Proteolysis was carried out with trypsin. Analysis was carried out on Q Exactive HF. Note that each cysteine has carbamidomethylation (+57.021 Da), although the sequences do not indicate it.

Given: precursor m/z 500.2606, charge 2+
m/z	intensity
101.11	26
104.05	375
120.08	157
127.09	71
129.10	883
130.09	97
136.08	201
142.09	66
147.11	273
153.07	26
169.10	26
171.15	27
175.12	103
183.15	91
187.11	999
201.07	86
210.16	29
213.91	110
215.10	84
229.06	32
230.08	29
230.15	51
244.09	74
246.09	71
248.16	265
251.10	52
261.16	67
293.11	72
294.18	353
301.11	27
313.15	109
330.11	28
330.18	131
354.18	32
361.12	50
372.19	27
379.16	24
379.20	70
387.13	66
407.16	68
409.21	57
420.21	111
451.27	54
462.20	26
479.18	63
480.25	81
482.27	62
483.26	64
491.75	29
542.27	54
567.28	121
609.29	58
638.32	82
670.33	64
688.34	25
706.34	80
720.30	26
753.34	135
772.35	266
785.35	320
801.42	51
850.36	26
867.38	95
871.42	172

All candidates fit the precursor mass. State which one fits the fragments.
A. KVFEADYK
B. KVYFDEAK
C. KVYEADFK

The answer is KVYEADFK, option C.

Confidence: 99%
Fragment matches:
* 101.11 = a1
* 120.08 = imm(F)
* 129.10 = y1-H2O
* 130.09 = y1-NH3
* 136.08 = imm(Y)
* 147.11 = y1
* 210.16 = b2-H2O
* 294.18 = y2
* 409.21 = y3
* 479.18 = int. YEAD
* 480.25 = y4
* 491.75 = parent-NH3^2+
* 609.29 = y5
* 706.34 = b6
* 772.35 = y6
* 871.42 = y7